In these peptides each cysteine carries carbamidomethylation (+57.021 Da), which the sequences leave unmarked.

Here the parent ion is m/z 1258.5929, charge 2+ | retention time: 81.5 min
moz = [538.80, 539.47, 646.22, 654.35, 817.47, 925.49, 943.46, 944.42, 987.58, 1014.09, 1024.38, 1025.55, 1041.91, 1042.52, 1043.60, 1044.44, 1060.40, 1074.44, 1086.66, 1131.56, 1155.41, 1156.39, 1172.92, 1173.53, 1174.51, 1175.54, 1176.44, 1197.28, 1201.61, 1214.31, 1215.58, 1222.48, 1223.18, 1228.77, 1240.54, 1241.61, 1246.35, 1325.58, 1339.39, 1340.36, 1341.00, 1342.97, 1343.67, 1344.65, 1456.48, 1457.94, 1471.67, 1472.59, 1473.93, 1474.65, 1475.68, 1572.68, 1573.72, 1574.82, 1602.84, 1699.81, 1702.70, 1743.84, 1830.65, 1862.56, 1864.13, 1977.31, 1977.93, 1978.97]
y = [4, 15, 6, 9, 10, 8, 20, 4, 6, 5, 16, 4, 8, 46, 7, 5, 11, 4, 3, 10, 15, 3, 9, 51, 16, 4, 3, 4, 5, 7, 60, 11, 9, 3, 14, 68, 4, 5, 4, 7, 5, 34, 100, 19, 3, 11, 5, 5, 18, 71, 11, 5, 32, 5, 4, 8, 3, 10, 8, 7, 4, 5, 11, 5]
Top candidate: VLECLASGIVMPDGSGIYDPCEK(+6.02)
Certainty: 0.99
Modifications: a heavy SILAC label on K23
Monoisotopic mass: 2515.1740 Da
Mass error: -1.1 ppm
Matched intensity: 56%
Backbone bonds with an ion: 10 of 22
From protein: Interleukin enhancer-binding factor 3 (Ilf3, Q9Z1X4)
Protein's organism: Mus musculus
Residues the ladder does not order: V1-S7, G8-I9, P12-D13, G16-I17, P20-K23
Fragment matches: 1343.67 (y12); 1474.65 (y13); 1173.53 (b11); 1042.52 (b10); 1573.72 (y14); 943.46 (b9); 1344.65 (y12 isotope); 1024.38 (b10-H2O); 1174.51 (b11 isotope); 539.47 (y4); 1977.93 (b19); 1475.68 (y13 isotope); 1743.84 (y16); 817.47 (y6); 1131.56 (y10); 654.35 (y5); 1699.81 (b17); 925.49 (b9-H2O); 1043.60 (b10 isotope); 987.58 (y8); 1978.97 (b19 isotope); 1325.58 (y12-H2O); 1574.82 (y14 isotope); 944.42 (b9 isotope); 1074.44 (y9); 1025.55 (b10-H2O isotope)

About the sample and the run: Derived from Mus musculus. Sample details: strain: TtT/GF; material: cultured cells; silac mix: vehicle (light) and SB431542 TGFβ receptor I inhibitor (heavy); fraction: fraction 1. Protease for the digest: trypsin. These spectra were measured on LTQ Orbitrap. Low-resolution MS/MS; allow 0.5 m/z on fragment masses.